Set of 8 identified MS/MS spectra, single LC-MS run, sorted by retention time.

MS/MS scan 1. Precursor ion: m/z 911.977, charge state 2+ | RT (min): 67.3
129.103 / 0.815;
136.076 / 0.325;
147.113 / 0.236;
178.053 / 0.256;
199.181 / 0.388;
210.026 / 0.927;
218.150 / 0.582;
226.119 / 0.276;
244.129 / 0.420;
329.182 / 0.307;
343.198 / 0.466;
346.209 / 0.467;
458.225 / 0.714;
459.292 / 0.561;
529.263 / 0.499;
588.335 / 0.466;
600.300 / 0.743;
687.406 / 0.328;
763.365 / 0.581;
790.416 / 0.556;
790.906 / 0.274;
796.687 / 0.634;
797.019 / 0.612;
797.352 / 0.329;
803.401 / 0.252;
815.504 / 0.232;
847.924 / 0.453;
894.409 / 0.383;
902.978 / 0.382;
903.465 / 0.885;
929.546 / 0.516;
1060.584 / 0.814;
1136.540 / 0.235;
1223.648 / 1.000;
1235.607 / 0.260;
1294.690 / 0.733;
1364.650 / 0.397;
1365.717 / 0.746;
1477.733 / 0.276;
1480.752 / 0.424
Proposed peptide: KDVDAAYMNKVELQAK
Assignment confidence: very high, 99%
Modified residues: none
Chemical formula: C79H131N21O26S
Cleavages seen: 15 of 15
Peak identities:
129.103 / 0.815 [y1-H2O];
136.076 / 0.325 [Y immonium];
147.113 / 0.236 [y1];
178.053 / 0.256 [n/a];
199.181 / 0.388 [n/a];
210.026 / 0.927 [n/a];
218.150 / 0.582 [y2];
226.119 / 0.276 [b2-H2O];
244.129 / 0.420 [b2];
329.182 / 0.307 [y3-NH3];
343.198 / 0.466 [b3];
346.209 / 0.467 [y3];
458.225 / 0.714 [b4];
459.292 / 0.561 [y4];
529.263 / 0.499 [b5];
588.335 / 0.466 [y5];
600.300 / 0.743 [b6];
687.406 / 0.328 [y6];
763.365 / 0.581 [b7];
790.416 / 0.556 [y14++];
790.906 / 0.274 [n/a];
796.687 / 0.634 [n/a];
797.019 / 0.612 [n/a];
797.352 / 0.329 [n/a];
803.401 / 0.252 [b14++];
815.504 / 0.232 [y7];
847.924 / 0.453 [y15++];
894.409 / 0.383 [b8];
902.978 / 0.382 [precursor-H2O++];
903.465 / 0.885 [precursor-NH3++];
929.546 / 0.516 [y8];
1060.584 / 0.814 [y9];
1136.540 / 0.235 [b10];
1223.648 / 1.000 [y10];
1235.607 / 0.260 [b11];
1294.690 / 0.733 [y11];
1364.650 / 0.397 [b12];
1365.717 / 0.746 [y12];
1477.733 / 0.276 [b13];
1480.752 / 0.424 [y13]

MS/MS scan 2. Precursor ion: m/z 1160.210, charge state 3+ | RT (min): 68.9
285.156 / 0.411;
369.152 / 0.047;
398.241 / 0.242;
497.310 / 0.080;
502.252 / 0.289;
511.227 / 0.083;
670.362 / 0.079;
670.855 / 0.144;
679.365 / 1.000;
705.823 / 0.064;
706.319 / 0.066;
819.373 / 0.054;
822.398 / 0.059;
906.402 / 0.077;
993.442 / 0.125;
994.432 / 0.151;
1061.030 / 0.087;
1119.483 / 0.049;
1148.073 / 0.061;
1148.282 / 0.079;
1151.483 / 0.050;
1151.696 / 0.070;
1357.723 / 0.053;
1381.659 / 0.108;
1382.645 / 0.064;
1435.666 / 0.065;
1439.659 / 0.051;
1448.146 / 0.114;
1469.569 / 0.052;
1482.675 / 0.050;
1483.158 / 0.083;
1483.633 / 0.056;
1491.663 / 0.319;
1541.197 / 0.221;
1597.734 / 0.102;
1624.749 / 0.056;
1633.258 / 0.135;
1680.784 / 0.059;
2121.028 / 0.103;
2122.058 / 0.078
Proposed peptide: NVALVSGDTENAKGQGEQGSTGGTNISSTSEPKEE
Assignment confidence: high, 90%
Modified residues: none
Chemical formula: C139H228N42O62
Cleavages seen: 10 of 34
Peak identities:
285.156 / 0.411 [b3];
369.152 / 0.047 [n/a];
398.241 / 0.242 [b4];
497.310 / 0.080 [b5];
502.252 / 0.289 [y4];
511.227 / 0.083 [n/a];
670.362 / 0.079 [n/a];
670.855 / 0.144 [n/a];
679.365 / 1.000 [n/a];
705.823 / 0.064 [n/a];
706.319 / 0.066 [n/a];
819.373 / 0.054 [y7];
822.398 / 0.059 [n/a];
906.402 / 0.077 [y8];
993.442 / 0.125 [y9];
994.432 / 0.151 [n/a];
1061.030 / 0.087 [n/a];
1119.483 / 0.049 [n/a];
1148.073 / 0.061 [n/a];
1148.282 / 0.079 [n/a];
1151.483 / 0.050 [n/a];
1151.696 / 0.070 [n/a];
1357.723 / 0.053 [n/a];
1381.659 / 0.108 [n/a];
1382.645 / 0.064 [n/a];
1435.666 / 0.065 [y14];
1439.659 / 0.051 [n/a];
1448.146 / 0.114 [y29++];
1469.569 / 0.052 [n/a];
1482.675 / 0.050 [n/a];
1483.158 / 0.083 [y30-NH3++];
1483.633 / 0.056 [n/a];
1491.663 / 0.319 [y30++];
1541.197 / 0.221 [y31++];
1597.734 / 0.102 [y32++];
1624.749 / 0.056 [y33-NH3++];
1633.258 / 0.135 [y33++];
1680.784 / 0.059 [n/a];
2121.028 / 0.103 [n/a];
2122.058 / 0.078 [n/a]

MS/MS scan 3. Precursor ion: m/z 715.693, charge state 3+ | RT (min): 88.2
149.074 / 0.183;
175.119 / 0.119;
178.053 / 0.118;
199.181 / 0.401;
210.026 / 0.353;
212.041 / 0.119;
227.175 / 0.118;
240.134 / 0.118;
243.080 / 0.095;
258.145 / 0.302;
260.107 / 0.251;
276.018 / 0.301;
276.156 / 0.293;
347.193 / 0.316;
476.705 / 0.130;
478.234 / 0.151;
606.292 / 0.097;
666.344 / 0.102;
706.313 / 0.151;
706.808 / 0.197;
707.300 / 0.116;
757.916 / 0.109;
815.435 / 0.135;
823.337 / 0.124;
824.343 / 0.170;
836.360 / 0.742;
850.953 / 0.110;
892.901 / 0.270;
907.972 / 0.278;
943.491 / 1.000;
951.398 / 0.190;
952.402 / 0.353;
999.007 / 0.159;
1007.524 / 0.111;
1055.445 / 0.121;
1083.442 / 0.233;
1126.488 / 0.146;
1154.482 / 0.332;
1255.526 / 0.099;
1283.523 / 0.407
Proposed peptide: MQANADQVERDILETQKR
Assignment confidence: high, 90%
Modified residues: none
Chemical formula: C87H149N29O32S
Cleavages seen: 7 of 17
Peak identities:
149.074 / 0.183 [n/a];
175.119 / 0.119 [y1];
178.053 / 0.118 [n/a];
199.181 / 0.401 [n/a];
210.026 / 0.353 [n/a];
212.041 / 0.119 [n/a];
227.175 / 0.118 [n/a];
240.134 / 0.118 [n/a];
243.080 / 0.095 [b2-NH3];
258.145 / 0.302 [n/a];
260.107 / 0.251 [b2];
276.018 / 0.301 [n/a];
276.156 / 0.293 [n/a];
347.193 / 0.316 [n/a];
476.705 / 0.130 [n/a];
478.234 / 0.151 [n/a];
606.292 / 0.097 [n/a];
666.344 / 0.102 [n/a];
706.313 / 0.151 [n/a];
706.808 / 0.197 [n/a];
707.300 / 0.116 [n/a];
757.916 / 0.109 [y12++];
815.435 / 0.135 [y13++];
823.337 / 0.124 [n/a];
824.343 / 0.170 [n/a];
836.360 / 0.742 [n/a];
850.953 / 0.110 [y14++];
892.901 / 0.270 [n/a];
907.972 / 0.278 [y15++];
943.491 / 1.000 [y16++];
951.398 / 0.190 [n/a];
952.402 / 0.353 [n/a];
999.007 / 0.159 [y17-NH3++];
1007.524 / 0.111 [y17++];
1055.445 / 0.121 [n/a];
1083.442 / 0.233 [n/a];
1126.488 / 0.146 [b10-NH3];
1154.482 / 0.332 [n/a];
1255.526 / 0.099 [n/a];
1283.523 / 0.407 [n/a]

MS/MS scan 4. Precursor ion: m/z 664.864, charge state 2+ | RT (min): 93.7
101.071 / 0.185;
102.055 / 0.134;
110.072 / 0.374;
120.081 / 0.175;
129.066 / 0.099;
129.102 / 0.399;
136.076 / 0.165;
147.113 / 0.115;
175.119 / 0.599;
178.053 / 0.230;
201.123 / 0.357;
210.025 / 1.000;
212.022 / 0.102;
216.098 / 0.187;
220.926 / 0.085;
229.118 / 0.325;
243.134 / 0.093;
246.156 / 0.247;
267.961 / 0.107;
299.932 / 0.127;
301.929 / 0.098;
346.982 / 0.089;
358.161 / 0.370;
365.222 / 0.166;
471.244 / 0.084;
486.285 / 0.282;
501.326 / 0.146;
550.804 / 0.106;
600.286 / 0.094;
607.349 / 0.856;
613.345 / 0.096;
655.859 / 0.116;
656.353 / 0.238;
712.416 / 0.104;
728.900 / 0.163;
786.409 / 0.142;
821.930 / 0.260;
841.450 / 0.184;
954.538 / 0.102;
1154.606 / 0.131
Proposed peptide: DLEIEVEGLRR
Assignment confidence: very high, 99%
Modified residues: none
Chemical formula: C56H97N17O20
Cleavages seen: 7 of 10
Peak identities:
101.071 / 0.185 [n/a];
102.055 / 0.134 [E immonium];
110.072 / 0.374 [n/a];
120.081 / 0.175 [n/a];
129.066 / 0.099 [n/a];
129.102 / 0.399 [n/a];
136.076 / 0.165 [n/a];
147.113 / 0.115 [n/a];
175.119 / 0.599 [y1];
178.053 / 0.230 [n/a];
201.123 / 0.357 [a2];
210.025 / 1.000 [n/a];
212.022 / 0.102 [n/a];
216.098 / 0.187 [n/a];
220.926 / 0.085 [n/a];
229.118 / 0.325 [b2];
243.134 / 0.093 [internal LE];
246.156 / 0.247 [n/a];
267.961 / 0.107 [n/a];
299.932 / 0.127 [n/a];
301.929 / 0.098 [n/a];
346.982 / 0.089 [n/a];
358.161 / 0.370 [b3];
365.222 / 0.166 [y6++];
471.244 / 0.084 [b4];
486.285 / 0.282 [y8++];
501.326 / 0.146 [y4];
550.804 / 0.106 [y9++];
600.286 / 0.094 [b5];
607.349 / 0.856 [y10++];
613.345 / 0.096 [y5-NH3];
655.859 / 0.116 [precursor-H2O++];
656.353 / 0.238 [precursor-NH3++];
712.416 / 0.104 [y6-NH3];
728.900 / 0.163 [n/a];
786.409 / 0.142 [n/a];
821.930 / 0.260 [n/a];
841.450 / 0.184 [y7-NH3];
954.538 / 0.102 [y8-NH3];
1154.606 / 0.131 [b10]

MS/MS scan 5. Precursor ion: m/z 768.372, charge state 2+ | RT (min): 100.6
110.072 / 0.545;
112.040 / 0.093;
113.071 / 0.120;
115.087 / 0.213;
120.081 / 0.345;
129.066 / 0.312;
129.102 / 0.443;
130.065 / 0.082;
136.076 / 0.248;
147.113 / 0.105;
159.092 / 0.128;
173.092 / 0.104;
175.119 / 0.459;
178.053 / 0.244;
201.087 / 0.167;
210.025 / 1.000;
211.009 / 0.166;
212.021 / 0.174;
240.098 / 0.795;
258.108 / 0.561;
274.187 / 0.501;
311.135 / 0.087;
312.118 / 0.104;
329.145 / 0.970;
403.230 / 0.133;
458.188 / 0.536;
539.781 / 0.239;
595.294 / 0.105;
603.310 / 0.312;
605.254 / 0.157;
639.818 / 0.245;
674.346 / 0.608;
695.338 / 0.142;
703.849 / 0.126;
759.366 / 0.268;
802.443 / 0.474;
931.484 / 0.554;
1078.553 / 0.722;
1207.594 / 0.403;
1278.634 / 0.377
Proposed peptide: [Acetyl]-SQAEFEKAAEEVR
Assignment confidence: very high, 99%
Modified residues: acetylation on the N-terminus
Chemical formula: C65H102N18O25
Cleavages seen: 11 of 12
Peak identities:
110.072 / 0.545 [n/a];
112.040 / 0.093 [n/a];
113.071 / 0.120 [n/a];
115.087 / 0.213 [n/a];
120.081 / 0.345 [F immonium];
129.066 / 0.312 [n/a];
129.102 / 0.443 [n/a];
130.065 / 0.082 [n/a];
136.076 / 0.248 [n/a];
147.113 / 0.105 [n/a];
159.092 / 0.128 [n/a];
173.092 / 0.104 [internal AE-CO];
175.119 / 0.459 [y1];
178.053 / 0.244 [n/a];
201.087 / 0.167 [internal AE];
210.025 / 1.000 [n/a];
211.009 / 0.166 [n/a];
212.021 / 0.174 [n/a];
240.098 / 0.795 [b2-H2O];
258.108 / 0.561 [b2];
274.187 / 0.501 [y2];
311.135 / 0.087 [b3-H2O];
312.118 / 0.104 [b3-NH3];
329.145 / 0.970 [b3];
403.230 / 0.133 [y3];
458.188 / 0.536 [b4];
539.781 / 0.239 [y9++];
595.294 / 0.105 [y10-H2O++];
603.310 / 0.312 [y5];
605.254 / 0.157 [b5];
639.818 / 0.245 [y11++];
674.346 / 0.608 [y6];
695.338 / 0.142 [y12-NH3++];
703.849 / 0.126 [y12++];
759.366 / 0.268 [precursor-H2O++];
802.443 / 0.474 [y7];
931.484 / 0.554 [y8];
1078.553 / 0.722 [y9];
1207.594 / 0.403 [y10];
1278.634 / 0.377 [y11]

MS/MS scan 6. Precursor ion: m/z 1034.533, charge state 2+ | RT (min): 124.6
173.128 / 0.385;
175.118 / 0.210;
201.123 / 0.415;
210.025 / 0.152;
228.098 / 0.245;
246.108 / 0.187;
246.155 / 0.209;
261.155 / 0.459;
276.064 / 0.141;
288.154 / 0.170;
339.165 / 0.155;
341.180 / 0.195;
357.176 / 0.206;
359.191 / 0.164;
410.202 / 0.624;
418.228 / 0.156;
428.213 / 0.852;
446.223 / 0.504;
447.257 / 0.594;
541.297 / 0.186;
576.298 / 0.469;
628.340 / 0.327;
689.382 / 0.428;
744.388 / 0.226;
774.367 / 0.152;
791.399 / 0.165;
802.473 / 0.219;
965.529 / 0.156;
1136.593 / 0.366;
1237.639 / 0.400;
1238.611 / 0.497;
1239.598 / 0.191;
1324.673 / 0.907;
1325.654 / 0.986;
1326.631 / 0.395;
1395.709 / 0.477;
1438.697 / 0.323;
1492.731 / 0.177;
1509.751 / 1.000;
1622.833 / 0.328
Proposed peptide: SLSSAINASTGNYLLESVNK
Assignment confidence: very high, 99%
Modified residues: none
Chemical formula: C88H146N24O33
Cleavages seen: 14 of 19
Peak identities:
173.128 / 0.385 [a2];
175.118 / 0.210 [n/a];
201.123 / 0.415 [b2];
210.025 / 0.152 [n/a];
228.098 / 0.245 [internal SSA-H2O];
246.108 / 0.187 [internal SSA];
246.155 / 0.209 [n/a];
261.155 / 0.459 [y2];
276.064 / 0.141 [n/a];
288.154 / 0.170 [b3];
339.165 / 0.155 [n/a];
341.180 / 0.195 [n/a];
357.176 / 0.206 [b4-H2O];
359.191 / 0.164 [internal LSSA];
410.202 / 0.624 [n/a];
418.228 / 0.156 [a5];
428.213 / 0.852 [b5-H2O];
446.223 / 0.504 [b5];
447.257 / 0.594 [y4];
541.297 / 0.186 [b6-H2O];
576.298 / 0.469 [y5];
628.340 / 0.327 [n/a];
689.382 / 0.428 [y6];
744.388 / 0.226 [b8];
774.367 / 0.152 [n/a];
791.399 / 0.165 [n/a];
802.473 / 0.219 [y7];
965.529 / 0.156 [y8];
1136.593 / 0.366 [y10];
1237.639 / 0.400 [y11];
1238.611 / 0.497 [n/a];
1239.598 / 0.191 [n/a];
1324.673 / 0.907 [y12];
1325.654 / 0.986 [n/a];
1326.631 / 0.395 [n/a];
1395.709 / 0.477 [y13];
1438.697 / 0.323 [n/a];
1492.731 / 0.177 [y14-NH3];
1509.751 / 1.000 [y14];
1622.833 / 0.328 [y15]

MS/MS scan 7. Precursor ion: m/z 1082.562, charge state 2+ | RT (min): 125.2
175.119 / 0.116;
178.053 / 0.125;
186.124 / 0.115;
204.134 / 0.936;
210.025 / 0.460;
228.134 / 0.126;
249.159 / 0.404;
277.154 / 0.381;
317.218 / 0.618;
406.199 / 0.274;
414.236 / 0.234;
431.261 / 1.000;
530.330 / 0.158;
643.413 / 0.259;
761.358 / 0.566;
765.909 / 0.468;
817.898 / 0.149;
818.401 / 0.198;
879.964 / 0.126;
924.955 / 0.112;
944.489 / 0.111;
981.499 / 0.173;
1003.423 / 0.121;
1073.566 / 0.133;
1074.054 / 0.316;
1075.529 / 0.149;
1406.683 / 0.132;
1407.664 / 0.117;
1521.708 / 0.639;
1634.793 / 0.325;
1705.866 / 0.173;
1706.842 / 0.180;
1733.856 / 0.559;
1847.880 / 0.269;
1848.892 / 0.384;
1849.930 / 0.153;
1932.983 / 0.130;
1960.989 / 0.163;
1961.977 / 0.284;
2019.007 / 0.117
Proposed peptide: YIELDGDRLTTEDLVNLGK
Assignment confidence: very high, 99%
Modified residues: none
Chemical formula: C94H154N24O34
Cleavages seen: 9 of 18
Peak identities:
175.119 / 0.116 [n/a];
178.053 / 0.125 [n/a];
186.124 / 0.115 [y2-H2O];
204.134 / 0.936 [y2];
210.025 / 0.460 [n/a];
228.134 / 0.126 [internal NL];
249.159 / 0.404 [a2];
277.154 / 0.381 [b2];
317.218 / 0.618 [y3];
406.199 / 0.274 [b3];
414.236 / 0.234 [y4-NH3];
431.261 / 1.000 [y4];
530.330 / 0.158 [y5];
643.413 / 0.259 [y6];
761.358 / 0.566 [b13++];
765.909 / 0.468 [y14++];
817.898 / 0.149 [b14++];
818.401 / 0.198 [b14++ iso1];
879.964 / 0.126 [y16++];
924.955 / 0.112 [n/a];
944.489 / 0.111 [y17++];
981.499 / 0.173 [n/a];
1003.423 / 0.121 [n/a];
1073.566 / 0.133 [n/a];
1074.054 / 0.316 [precursor-NH3++];
1075.529 / 0.149 [n/a];
1406.683 / 0.132 [b12];
1407.664 / 0.117 [n/a];
1521.708 / 0.639 [b13];
1634.793 / 0.325 [b14];
1705.866 / 0.173 [a15];
1706.842 / 0.180 [n/a];
1733.856 / 0.559 [b15];
1847.880 / 0.269 [n/a];
1848.892 / 0.384 [n/a];
1849.930 / 0.153 [n/a];
1932.983 / 0.130 [a17];
1960.989 / 0.163 [b17];
1961.977 / 0.284 [b17 iso1];
2019.007 / 0.117 [n/a]

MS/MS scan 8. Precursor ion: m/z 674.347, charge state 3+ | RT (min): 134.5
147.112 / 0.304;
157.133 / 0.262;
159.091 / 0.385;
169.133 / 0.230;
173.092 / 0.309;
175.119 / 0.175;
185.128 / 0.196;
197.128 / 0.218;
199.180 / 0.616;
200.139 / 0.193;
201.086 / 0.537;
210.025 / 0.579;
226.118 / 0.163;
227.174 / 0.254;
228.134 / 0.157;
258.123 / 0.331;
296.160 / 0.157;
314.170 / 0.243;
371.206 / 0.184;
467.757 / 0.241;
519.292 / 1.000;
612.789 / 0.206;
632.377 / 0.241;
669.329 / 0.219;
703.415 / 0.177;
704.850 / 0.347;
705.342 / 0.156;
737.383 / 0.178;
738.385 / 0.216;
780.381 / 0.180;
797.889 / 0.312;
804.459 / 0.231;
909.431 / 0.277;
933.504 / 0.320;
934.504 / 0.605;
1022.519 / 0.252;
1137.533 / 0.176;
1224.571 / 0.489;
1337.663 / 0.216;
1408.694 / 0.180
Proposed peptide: EALLWALSDLEENDFKK
Assignment confidence: very high, 99%
Modified residues: none
Chemical formula: C92H141N21O30
Cleavages seen: 11 of 16
Peak identities:
147.112 / 0.304 [y1];
157.133 / 0.262 [internal AL-CO];
159.091 / 0.385 [W immonium];
169.133 / 0.230 [n/a];
173.092 / 0.309 [a2];
175.119 / 0.175 [n/a];
185.128 / 0.196 [internal AL];
197.128 / 0.218 [n/a];
199.180 / 0.616 [n/a];
200.139 / 0.193 [n/a];
201.086 / 0.537 [b2];
210.025 / 0.579 [n/a];
226.118 / 0.163 [n/a];
227.174 / 0.254 [n/a];
228.134 / 0.157 [n/a];
258.123 / 0.331 [internal WA];
296.160 / 0.157 [b3-H2O];
314.170 / 0.243 [b3];
371.206 / 0.184 [internal LWA];
467.757 / 0.241 [n/a];
519.292 / 1.000 [y4-H2O];
612.789 / 0.206 [y10++];
632.377 / 0.241 [n/a];
669.329 / 0.219 [y11++];
703.415 / 0.177 [n/a];
704.850 / 0.347 [y12++];
705.342 / 0.156 [n/a];
737.383 / 0.178 [n/a];
738.385 / 0.216 [n/a];
780.381 / 0.180 [y6];
797.889 / 0.312 [y13++];
804.459 / 0.231 [n/a];
909.431 / 0.277 [y7];
933.504 / 0.320 [n/a];
934.504 / 0.605 [n/a];
1022.519 / 0.252 [y8];
1137.533 / 0.176 [y9];
1224.571 / 0.489 [y10];
1337.663 / 0.216 [y11];
1408.694 / 0.180 [y12]
Likely interfering peptide: IIGLDQVAGMSETALPGAFK (3+, m/z 673.36): 227.174 b2, 632.377 y6, 703.415 y7, 804.459 y8, 933.504 y9

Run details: Taxonomy: Homo sapiens. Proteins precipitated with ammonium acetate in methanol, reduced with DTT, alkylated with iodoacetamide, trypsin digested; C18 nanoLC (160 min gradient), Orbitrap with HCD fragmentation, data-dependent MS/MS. The sample: material: reconstructed human epidermis. The peptides come from proteins digested with trypsin. Note that the instrument was Q Exactive HF.